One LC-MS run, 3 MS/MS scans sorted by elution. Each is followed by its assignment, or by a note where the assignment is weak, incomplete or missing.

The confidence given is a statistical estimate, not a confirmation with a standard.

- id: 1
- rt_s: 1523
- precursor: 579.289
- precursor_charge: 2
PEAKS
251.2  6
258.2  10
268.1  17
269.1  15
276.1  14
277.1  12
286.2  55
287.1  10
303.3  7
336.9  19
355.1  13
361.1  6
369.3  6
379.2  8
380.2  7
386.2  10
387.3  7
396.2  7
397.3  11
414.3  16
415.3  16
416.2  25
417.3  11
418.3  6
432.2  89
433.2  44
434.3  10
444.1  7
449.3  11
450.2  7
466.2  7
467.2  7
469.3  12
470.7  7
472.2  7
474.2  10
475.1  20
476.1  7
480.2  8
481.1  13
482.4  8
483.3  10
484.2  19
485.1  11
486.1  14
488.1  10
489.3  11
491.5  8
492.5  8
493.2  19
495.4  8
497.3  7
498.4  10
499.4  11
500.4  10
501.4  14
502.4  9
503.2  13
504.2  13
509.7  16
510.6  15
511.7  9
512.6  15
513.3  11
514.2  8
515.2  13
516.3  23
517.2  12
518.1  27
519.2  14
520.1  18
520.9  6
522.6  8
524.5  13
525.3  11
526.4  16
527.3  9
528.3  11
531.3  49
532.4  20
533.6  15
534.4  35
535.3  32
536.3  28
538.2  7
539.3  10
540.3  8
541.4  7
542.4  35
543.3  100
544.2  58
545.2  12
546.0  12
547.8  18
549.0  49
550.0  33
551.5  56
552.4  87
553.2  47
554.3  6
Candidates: unknown

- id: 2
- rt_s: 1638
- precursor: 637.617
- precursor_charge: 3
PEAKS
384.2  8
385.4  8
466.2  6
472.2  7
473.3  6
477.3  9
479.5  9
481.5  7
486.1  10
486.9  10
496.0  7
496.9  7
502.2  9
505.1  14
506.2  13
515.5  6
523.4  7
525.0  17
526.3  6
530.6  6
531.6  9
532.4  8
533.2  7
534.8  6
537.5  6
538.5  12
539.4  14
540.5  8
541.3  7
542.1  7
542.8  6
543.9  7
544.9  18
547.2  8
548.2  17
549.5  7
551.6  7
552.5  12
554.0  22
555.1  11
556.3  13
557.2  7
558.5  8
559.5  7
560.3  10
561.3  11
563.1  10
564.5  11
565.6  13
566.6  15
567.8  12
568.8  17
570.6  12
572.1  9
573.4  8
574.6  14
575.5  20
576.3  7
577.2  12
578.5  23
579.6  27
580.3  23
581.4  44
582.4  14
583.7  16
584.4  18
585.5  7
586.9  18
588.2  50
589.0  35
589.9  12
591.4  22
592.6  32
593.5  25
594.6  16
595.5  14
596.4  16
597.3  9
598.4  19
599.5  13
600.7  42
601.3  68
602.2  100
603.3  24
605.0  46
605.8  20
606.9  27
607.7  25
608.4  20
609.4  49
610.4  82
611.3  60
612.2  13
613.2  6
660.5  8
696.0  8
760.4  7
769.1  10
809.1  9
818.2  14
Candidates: not identified

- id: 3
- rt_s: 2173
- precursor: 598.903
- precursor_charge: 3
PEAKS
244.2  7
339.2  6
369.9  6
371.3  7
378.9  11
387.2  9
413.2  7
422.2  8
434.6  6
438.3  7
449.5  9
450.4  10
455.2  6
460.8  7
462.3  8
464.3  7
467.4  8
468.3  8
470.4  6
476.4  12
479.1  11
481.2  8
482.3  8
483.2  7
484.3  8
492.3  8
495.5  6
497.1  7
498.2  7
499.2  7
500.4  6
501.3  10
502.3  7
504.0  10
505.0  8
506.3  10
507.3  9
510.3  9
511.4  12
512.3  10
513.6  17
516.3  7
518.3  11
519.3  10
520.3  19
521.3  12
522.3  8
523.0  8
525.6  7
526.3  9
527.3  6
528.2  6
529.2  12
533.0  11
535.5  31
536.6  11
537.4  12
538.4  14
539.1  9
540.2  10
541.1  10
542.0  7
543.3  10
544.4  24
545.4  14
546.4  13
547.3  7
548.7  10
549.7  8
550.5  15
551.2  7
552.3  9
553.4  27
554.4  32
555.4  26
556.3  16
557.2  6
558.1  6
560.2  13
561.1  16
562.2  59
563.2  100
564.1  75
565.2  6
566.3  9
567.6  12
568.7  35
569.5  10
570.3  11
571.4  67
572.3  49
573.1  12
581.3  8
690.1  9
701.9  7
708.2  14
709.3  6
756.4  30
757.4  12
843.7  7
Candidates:
#1 SDDY[+79.9663]M[+15.9949]PM[+15.9949]SPASVSAPK 85%
Ions assigned:
y2: 244.2
y5: 501.3
y8: 756.4
y8^2+: 378.9
y9^2+: 422.2
y11^2+: 544.4
b4: 561.1
b5: 708.2
b8^2+: 520.3
b9^2+: 568.7
b5-H2O: 690.1
b5 iso1: 709.3
y8 iso1: 757.4

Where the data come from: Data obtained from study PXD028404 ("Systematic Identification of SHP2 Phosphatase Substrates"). The material is from Homo sapiens. The sample: strain: HEK293 SHP2 knockout; material: cells; genotype: wild-type SHP2; treatment: EGF; extract: global, PT66 phosphotyrosine antibody and PolyMAC enrichment. The sample was digested using trypsin. Run on LTQ Orbitrap Velos, fragmented with CID. Fragment tolerance: 0.5 m/z.